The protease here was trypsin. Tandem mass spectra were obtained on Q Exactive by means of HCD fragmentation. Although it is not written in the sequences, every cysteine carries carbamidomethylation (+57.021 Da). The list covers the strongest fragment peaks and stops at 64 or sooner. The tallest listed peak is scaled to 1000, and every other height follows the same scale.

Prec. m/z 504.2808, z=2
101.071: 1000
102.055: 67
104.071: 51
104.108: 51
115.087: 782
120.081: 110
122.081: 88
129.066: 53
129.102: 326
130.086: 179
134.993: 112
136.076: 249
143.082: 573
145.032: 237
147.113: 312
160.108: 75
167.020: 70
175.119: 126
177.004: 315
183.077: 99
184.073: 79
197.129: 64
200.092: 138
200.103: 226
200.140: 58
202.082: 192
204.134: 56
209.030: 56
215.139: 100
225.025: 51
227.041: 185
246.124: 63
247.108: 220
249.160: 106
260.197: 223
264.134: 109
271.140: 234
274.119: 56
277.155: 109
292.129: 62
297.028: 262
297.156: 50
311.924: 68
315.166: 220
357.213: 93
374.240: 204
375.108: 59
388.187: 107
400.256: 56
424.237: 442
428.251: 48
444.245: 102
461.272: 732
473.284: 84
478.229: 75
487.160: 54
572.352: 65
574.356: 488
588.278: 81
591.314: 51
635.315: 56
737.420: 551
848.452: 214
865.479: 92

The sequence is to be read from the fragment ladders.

In neutral form, the 2+ precursor at m/z 504.2808 has a mass of 1006.547 Da.

Reading the y ions from the C-terminus, with water plus a proton (19.018) as the start:
y1 147.113: +128.095 = K
y2 260.197: +113.084 = L/I
y3 374.240: +114.043 = N
y4 461.272: +87.032 = S
y5 574.356: +113.084 = L/I
y6 737.420: +163.064 = Y
y7 865.479: +128.059 = Q
Whole peptide (MH+) minus the last y ion: 142.08 = a mass that would fit A + A

Beginning at a proton (1.007), read the b ions from the N-terminus:
b2 143.082: +142.075 = a mass that would fit A + A
b3 271.140: +128.058 = Q

Together the steps give <gap 142.075>QYLSNLK, with each open stretch written as its mass. I and L are not distinguished.

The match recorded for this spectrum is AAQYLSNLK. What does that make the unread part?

AA weighs 142.074, for the gap of 142.075.
Calculated mass 1006.545 Da; observed 1006.547 Da.

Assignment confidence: 99%
Assigned peaks: imm(Q) (101.071) | a(2)+ (115.087) | y(1)-H2O+ (129.102) | y(1)-NH3+ (130.086) | imm(Y) (136.076) | b(2)+ (143.082) | y(1)+ (147.113) | int(SN-H2O) (184.073) | int(AQ) (200.103) | int(SN) (202.082) | int(YL-CO) (249.160) | y(2)+ (260.197) | int(QY-CO) (264.134) | b(3)+ (271.140) | int(YL) (277.155) | int(QY) (292.129) | int(LSN-H2O) (297.156) | int(LSN) (315.166) | y(3)-NH3+ (357.213) | y(3)+ (374.240) | y(7)-H2O++ (424.237) | int(LSNL) (428.251) | y(4)-NH3+ (444.245) | y(4)+ (461.272) | int(YLSN) (478.229) | y(5)+ (574.356) | y(6)+ (737.420) | y(7)-NH3+ (848.452) | y(7)+ (865.479)